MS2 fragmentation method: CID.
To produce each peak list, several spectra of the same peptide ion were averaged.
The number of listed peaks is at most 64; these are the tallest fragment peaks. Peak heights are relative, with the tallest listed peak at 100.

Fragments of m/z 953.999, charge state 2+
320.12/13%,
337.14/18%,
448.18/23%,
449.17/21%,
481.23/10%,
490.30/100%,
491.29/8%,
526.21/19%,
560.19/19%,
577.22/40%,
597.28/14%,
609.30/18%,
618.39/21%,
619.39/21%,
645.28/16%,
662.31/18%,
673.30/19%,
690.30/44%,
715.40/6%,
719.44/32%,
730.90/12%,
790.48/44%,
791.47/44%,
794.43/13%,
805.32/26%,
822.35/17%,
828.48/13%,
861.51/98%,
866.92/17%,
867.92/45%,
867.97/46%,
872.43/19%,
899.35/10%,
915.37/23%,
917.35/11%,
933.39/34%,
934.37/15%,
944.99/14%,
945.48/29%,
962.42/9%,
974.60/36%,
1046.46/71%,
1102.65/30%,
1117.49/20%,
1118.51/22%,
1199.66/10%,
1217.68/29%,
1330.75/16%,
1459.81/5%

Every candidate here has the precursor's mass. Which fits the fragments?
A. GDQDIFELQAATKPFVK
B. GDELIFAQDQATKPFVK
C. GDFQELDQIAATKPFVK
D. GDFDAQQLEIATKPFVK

C fits best.

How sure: 99%
Annotation:
* 490.30 = y4+
* 861.51 = y8+
* 1046.46 = b9+
* 867.97 = y15++
* 791.47 = y7+ iso1
* 790.48 = y7+
* 690.30 = b6+
* 577.22 = b5+
* 974.60 = y9+
* 933.39 = b8+
* 719.44 = y6+
* 1102.65 = y10+
* 1217.68 = y11+
* 945.48 = precursor-NH3++
* 805.32 = b7+
* 448.18 = b4+
* 915.37 = b8-H2O+
* 1118.51 = b10+ iso1
* 618.39 = y5+
* 1117.49 = b10+
* 560.19 = b5-NH3+
* 872.43 = b16-NH3++
* 662.31 = a6+
* 1330.75 = y12+
* 944.99 = precursor-H2O++
* 320.12 = b3+
* 794.43 = y14++
* 1199.66 = y11-H2O+
* 491.29 = y4+ iso1
* 1459.81 = y13+